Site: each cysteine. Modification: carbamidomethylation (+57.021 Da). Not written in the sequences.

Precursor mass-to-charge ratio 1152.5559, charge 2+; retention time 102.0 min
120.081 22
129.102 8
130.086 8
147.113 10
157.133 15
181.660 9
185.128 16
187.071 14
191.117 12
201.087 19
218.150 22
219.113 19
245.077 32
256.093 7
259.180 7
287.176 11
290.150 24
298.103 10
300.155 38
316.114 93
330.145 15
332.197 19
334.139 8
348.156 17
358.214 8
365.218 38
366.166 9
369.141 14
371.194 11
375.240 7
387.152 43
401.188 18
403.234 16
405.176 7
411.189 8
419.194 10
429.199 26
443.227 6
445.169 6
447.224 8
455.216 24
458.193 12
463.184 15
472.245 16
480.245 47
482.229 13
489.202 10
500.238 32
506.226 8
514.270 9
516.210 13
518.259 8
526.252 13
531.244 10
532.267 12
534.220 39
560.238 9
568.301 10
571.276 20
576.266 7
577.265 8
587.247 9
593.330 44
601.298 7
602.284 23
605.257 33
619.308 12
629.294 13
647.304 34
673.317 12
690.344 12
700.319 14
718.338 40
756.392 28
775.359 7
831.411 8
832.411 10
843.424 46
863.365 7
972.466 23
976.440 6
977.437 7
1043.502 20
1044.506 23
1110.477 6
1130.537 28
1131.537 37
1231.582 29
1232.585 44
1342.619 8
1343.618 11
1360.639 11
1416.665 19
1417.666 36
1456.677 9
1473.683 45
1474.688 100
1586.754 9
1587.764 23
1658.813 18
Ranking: {"LADEAFALGGQTSAESYLDFAK": 0.99}
Calculated mass: 2303.0958 Da
Precursor mass error: +0.6 ppm
Explained intensity: 58%
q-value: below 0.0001
Protein: Biotin-dependent acyl-coenzyme A carboxylase alpha3 subunit (accA3, P96890)
Location: 54-75
Protein's organism: Mycobacterium tuberculosis
Neutral mass: 2303.097 Da
Residues whose order the peaks leave open: L1-A2, G10-Q11
Peaks accounted for:
ion	m/z
y1	147.113
y2	218.150
y3	365.218
y4	480.245
y5	593.330
y6	756.392
y7	843.424
y8	972.466
y9	1043.502
y10	1130.537
y11	1231.582
y13	1416.665
y14	1473.683
b2	185.128
b3	300.155
b4	429.199
b5	500.238
b6	647.304
b7	718.338
y1-H2O	129.102
y1-NH3	130.086
y12-NH3	1342.619
b4-H2O	411.189
b5-H2O	482.229
b6-H2O	629.294
a2	157.133
a6	619.308
a7	690.344
int. AFA	290.150
int. ADE-H2O	298.103
int. ADE	316.114
int. EAF-H2O	330.145
int. FAL	332.197
int. DFA	334.139
int. EAF	348.156
int. ADEA	387.152
int. AFAL	403.234
int. EAFA	419.194
int. LDFA	447.224
int. DEAF	463.184
immonium F	120.081
y9 13C	1044.506
y10 13C	1131.537
y11 13C	1232.585
y12-NH3 13C	1343.618

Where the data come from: The sample material stems from Mycobacterium tuberculosis H37Rv. The enzyme used for digestion was trypsin. The instrument was Orbitrap Eclipse.